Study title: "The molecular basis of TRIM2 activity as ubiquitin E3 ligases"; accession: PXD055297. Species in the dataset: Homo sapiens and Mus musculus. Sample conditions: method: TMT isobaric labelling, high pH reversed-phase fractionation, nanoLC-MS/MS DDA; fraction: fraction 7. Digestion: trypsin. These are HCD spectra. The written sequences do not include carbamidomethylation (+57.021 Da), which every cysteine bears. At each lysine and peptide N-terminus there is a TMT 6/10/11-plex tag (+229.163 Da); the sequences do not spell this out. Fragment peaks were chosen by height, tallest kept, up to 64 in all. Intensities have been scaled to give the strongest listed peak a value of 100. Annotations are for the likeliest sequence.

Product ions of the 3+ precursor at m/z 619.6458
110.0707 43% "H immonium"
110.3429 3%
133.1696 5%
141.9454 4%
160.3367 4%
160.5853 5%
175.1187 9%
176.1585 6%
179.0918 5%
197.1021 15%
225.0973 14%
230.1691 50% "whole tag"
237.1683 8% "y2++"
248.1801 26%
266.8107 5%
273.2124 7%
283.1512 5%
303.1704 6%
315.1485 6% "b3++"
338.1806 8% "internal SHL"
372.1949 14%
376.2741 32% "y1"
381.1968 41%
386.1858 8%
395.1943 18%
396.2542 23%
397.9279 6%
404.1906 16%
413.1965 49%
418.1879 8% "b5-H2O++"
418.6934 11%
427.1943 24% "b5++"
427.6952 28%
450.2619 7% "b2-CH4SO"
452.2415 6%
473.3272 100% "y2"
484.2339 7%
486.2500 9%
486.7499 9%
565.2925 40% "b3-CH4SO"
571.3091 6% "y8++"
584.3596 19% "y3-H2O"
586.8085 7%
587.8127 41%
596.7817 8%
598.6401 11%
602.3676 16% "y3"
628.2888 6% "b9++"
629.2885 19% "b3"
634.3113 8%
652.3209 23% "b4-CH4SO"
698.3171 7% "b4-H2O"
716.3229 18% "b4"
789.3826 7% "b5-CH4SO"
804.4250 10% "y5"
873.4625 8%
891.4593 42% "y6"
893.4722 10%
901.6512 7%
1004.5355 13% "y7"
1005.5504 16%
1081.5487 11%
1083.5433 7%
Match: M[Oxidation]HDSHLSSDEPK, 99%
Modified residues: oxidation on M1
Molecular formula: C72[13C]8H127N19[15N]2O27S
Calculated monoisotopic mass: 1855.9140 Da
Intensity explained: 51%
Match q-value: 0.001
Protein's organism: Mus musculus
Measured neutral mass: 1855.916 Da
Order not fixed by the main ion series: M1-D3, S8-D9